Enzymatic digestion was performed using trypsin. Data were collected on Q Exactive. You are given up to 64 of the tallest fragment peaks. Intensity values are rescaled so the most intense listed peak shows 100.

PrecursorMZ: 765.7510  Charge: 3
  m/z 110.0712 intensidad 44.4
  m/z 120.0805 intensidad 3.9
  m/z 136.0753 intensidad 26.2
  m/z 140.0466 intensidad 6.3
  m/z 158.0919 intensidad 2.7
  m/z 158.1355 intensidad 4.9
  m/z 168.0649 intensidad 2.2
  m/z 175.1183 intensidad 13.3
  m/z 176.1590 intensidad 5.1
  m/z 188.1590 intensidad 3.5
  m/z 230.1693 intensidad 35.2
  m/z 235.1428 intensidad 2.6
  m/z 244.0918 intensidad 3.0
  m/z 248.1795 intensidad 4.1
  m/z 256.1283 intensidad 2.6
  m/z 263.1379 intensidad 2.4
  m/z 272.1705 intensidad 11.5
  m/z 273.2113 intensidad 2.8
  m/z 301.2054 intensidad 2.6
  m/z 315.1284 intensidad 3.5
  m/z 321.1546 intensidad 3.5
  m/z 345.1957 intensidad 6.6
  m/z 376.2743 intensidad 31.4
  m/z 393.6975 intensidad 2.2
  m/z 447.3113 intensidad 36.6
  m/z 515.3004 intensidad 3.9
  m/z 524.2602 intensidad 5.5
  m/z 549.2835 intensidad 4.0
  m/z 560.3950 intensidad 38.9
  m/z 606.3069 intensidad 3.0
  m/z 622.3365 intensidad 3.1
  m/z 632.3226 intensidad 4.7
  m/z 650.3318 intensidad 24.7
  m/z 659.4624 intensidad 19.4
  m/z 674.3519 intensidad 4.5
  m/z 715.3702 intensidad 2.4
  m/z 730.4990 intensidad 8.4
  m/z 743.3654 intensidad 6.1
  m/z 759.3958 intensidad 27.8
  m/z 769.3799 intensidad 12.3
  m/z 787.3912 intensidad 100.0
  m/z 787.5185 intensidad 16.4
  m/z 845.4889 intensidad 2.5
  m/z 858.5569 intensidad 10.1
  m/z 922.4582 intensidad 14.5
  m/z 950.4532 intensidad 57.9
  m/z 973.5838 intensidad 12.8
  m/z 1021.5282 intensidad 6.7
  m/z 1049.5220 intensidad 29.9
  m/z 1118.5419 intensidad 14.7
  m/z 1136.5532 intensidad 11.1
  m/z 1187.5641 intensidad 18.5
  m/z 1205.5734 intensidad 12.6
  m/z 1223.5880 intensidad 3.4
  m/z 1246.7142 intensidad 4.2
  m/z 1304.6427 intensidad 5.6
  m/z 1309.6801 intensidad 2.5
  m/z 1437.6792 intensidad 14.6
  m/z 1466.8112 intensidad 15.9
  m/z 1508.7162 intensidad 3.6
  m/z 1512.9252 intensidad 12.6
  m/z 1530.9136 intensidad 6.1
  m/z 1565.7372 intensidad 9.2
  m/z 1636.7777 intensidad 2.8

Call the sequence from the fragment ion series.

Precursor at m/z 765.7510 and 3+, hence neutral mass 2294.231 Da.

Take water plus a proton (19.018) as the start and read the y series from the C-terminus:
y1 376.2743: +357.2565 = K(+229.16)
y2 447.3113: +71.0370 = A
y3 560.3950: +113.0837 = L/I
y4 659.4624: +99.0674 = V
y5 730.4990: +71.0366 = A
y6 787.5185: +57.0195 = G
y7 858.5569: +71.0384 = A
y8 973.5838: +115.0269 = D
y 1246.7142: +273.1304 = a gap that fits C(+57.02) + L/I, or S + W (order open)
Gap between the last y ion and the whole peptide (MH+): 1048.52 = a gap that this step does not resolve

b series from the N-terminal end, starting value H+ (1.007):
b1 345.1957: +344.1884 = D with the terminal +229.16
b3 549.2835: +204.0878 = a gap that fits F + G (order open)
b4 650.3318: +101.0483 = T
b5 787.3912: +137.0594 = H
b6 950.4532: +163.0620 = Y
b7 1049.5220: +99.0688 = V
b8 1136.5532: +87.0312 = S
b9 1223.5880: +87.0348 = S
b11 1437.6792: +214.0912 = a gap that fits D + V (order open)
b12 1508.7162: +71.0370 = A
b13 1565.7372: +57.0210 = G
b14 1636.7777: +71.0405 = A

Between the cleavages of b 1223.5880 and y 973.5838, by the precursor mass: 99.07 = V

These steps get as far as (tmt)-D<gap 204.0878>THYVSSVDAGAVLAK(tmt), leaving the gaps open. I and L are not distinguished.

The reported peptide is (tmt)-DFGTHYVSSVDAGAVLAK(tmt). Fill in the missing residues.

Gap 204.0878 -> FG (204.090)
The whole peptide comes to 2294.231 Da, against 2294.231 measured.

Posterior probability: 99%
Peak assignments:
  110.0712 immonium H
  120.0805 immonium F
  136.0753 immonium Y
  230.1693 tag ion
  235.1428 internal YV-CO
  244.0918 internal DAG
  263.1379 internal YV
  315.1284 internal DAGA
  345.1957 b1
  376.2743 y1
  447.3113 y2
  549.2835 b3
  560.3950 y3
  622.3365 a4
  632.3226 b4-H2O
  650.3318 b4
  659.4624 y4
  730.4990 y5
  759.3958 a5
  769.3799 b5-H2O
  787.3912 b5
  787.5185 y6
  858.5569 y7
  922.4582 a6
  950.4532 b6
  973.5838 y8
  1021.5282 a7
  1049.5220 b7
  1118.5419 b8-H2O
  1136.5532 b8
  1205.5734 b9-H2O
  1223.5880 b9
  1246.7142 y11
  1304.6427 b10-H2O
  1437.6792 b11
  1508.7162 b12
  1565.7372 b13
  1636.7777 b14